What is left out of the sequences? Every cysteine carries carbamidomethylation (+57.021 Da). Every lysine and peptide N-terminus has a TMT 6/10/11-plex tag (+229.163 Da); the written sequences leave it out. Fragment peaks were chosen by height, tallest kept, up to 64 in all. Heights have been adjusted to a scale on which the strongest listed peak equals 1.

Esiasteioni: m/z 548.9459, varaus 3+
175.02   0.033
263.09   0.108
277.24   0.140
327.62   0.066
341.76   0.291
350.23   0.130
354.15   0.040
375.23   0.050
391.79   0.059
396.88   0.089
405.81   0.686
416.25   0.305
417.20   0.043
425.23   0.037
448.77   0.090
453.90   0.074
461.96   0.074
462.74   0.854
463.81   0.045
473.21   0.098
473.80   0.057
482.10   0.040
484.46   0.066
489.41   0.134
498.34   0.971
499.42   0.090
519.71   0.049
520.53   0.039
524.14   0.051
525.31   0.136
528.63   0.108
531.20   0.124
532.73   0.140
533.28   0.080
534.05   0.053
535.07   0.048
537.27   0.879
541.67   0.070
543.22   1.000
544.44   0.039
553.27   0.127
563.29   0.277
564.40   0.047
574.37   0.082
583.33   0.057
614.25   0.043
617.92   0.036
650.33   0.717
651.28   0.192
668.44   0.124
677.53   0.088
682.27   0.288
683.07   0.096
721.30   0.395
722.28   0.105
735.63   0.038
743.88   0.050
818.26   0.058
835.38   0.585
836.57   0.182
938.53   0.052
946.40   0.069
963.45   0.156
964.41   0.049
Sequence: ADHEQNASTSTVR
ID confidence: very high, 99%
Mods: only the fixed ones
Calculated mass: 1643.8066 Da
Error: +5.6 ppm
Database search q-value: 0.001
Protein: Citrate synthase (gltA, P0ABH7)
Protein's organism: Escherichia coli
Measured neutral mass: 1643.816 Da
Order not shown by the fragments: A1-D2, T9-S10, T11-V12
Explained peaks:
175.02   0.033 <y_1+>
263.09   0.108 <?>
277.24   0.140 <b_3++>
327.62   0.066 <?>
341.76   0.291 <b_4++>
350.23   0.130 <?>
354.15   0.040 <?>
375.23   0.050 <y_3+>
391.79   0.059 <?>
396.88   0.089 <?>
405.81   0.686 <b_5++>
416.25   0.305 <b_2+>
417.20   0.043 <b_2+ M+1>
425.23   0.037 <?>
448.77   0.090 <?>
453.90   0.074 <?>
461.96   0.074 <?>
462.74   0.854 <b_6++>
463.81   0.045 <?>
473.21   0.098 <y_9-H2O++>
473.80   0.057 <?>
482.10   0.040 <?>
484.46   0.066 <?>
489.41   0.134 <b_7-H2O++>
498.34   0.971 <b_7++>
499.42   0.090 <?>
519.71   0.049 <?>
520.53   0.039 <?>
524.14   0.051 <?>
525.31   0.136 <a_3+>
528.63   0.108 <?>
531.20   0.124 <?>
532.73   0.140 <b_8-H2O++>
533.28   0.080 <?>
534.05   0.053 <?>
535.07   0.048 <?>
537.27   0.879 <?>
541.67   0.070 <b_8++>
543.22   1.000 <parent-H2O+++>
544.44   0.039 <?>
553.27   0.127 <b_3+>
563.29   0.277 <y_5+>
564.40   0.047 <y_5+ M+1>
574.37   0.082 <?>
583.33   0.057 <?>
614.25   0.043 <?>
617.92   0.036 <?>
650.33   0.717 <y_6+>
651.28   0.192 <y_6+ M+1>
668.44   0.124 <?>
677.53   0.088 <b_11-H2O++>
682.27   0.288 <b_4+>
683.07   0.096 <b_4+ M+1>
721.30   0.395 <y_7+>
722.28   0.105 <y_7+ M+1>
735.63   0.038 <?>
743.88   0.050 <?>
818.26   0.058 <?>
835.38   0.585 <y_8+>
836.57   0.182 <y_8+ M+1>
938.53   0.052 <?>
946.40   0.069 <y_9-NH3+>
963.45   0.156 <y_9+>
964.41   0.049 <y_9+ M+1>

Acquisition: Biological source: Escherichia coli. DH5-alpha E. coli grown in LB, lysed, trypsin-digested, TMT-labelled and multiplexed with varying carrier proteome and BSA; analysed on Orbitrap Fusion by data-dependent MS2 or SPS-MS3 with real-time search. Experimental condition: strain: DH5-alpha; material: cell lysate digest; medium: LB broth. Digest: trypsin. Precursors were fragmented using CID; instrument: Orbitrap Fusion. Fragment tolerance: 0.5 m/z.